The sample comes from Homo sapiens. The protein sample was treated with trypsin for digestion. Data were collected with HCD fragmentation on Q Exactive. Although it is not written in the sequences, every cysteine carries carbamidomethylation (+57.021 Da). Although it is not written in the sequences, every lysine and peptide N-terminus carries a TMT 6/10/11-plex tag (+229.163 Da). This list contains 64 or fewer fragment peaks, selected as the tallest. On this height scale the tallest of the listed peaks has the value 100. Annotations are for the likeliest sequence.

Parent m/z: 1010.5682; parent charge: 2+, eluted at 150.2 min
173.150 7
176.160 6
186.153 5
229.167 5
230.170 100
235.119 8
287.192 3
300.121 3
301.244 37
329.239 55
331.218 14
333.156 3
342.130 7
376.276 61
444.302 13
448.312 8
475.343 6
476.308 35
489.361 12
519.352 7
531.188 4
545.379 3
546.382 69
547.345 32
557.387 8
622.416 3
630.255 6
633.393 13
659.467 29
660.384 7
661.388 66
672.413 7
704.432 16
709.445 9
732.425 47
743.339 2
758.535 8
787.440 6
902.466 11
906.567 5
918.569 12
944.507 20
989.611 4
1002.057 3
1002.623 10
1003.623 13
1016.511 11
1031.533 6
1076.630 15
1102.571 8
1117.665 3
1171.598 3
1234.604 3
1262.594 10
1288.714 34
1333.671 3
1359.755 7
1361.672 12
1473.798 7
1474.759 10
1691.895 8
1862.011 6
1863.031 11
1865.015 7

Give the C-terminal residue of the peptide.
Lysine (K).

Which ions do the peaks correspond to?
230.170 -> intact tag | 300.121 -> int PDS | 301.244 -> a1 | 329.239 -> b1 | 333.156 -> int FAN | 376.276 -> y1 | 448.312 -> a2 | 476.308 -> b2 | 489.361 -> y2 | 519.352 -> a3 | 531.188 -> int PDSAC | 546.382 -> y3 | 547.345 -> b3 | 630.255 -> int PDSACV | 633.393 -> a4 | 659.467 -> y4 | 661.388 -> b4 | 704.432 -> a5 | 732.425 -> b5 | 758.535 -> y5 | 918.569 -> y6 | 944.507 -> b7 | 989.611 -> y7 | 1002.057 -> prec-NH3++ | 1031.533 -> b8 | 1076.630 -> y8 | 1102.571 -> b9 | 1234.604 -> a10 | 1262.594 -> b10 | 1288.714 -> y10 | 1333.671 -> a11 | 1359.755 -> y11 | 1361.672 -> b11 | 1473.798 -> y12 | 1474.759 -> b12 | 1691.895 -> y14

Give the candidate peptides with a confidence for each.
VFANAPDSACVIGLK
Est. probability: 99%